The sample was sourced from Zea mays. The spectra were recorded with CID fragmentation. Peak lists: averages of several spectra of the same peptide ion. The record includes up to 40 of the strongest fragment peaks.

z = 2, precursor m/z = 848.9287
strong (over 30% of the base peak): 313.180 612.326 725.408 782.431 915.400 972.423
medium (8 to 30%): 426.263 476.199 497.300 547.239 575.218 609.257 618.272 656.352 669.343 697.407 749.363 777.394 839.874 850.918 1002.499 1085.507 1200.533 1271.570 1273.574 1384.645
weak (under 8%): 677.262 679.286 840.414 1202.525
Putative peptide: AQLLADIGPEAAADADR (prob. 99%)
Mods: none | Elemental formula: C71H117N21O27 | Calculated mass: 1695.8428 Da | Matched intensity: 76%
Peak labels: y4 476.199, y5 547.239, y6 618.272, y9 915.400, y10 972.423, y11 1085.507, y12 1200.533, y13 1271.570, y14 1384.645, y15(2+) 749.363, b3 313.180, b4 426.263, b5 497.300, b6 612.326, b7 725.408, b8 782.431, a7 697.407, p-NH3(2+) 840.414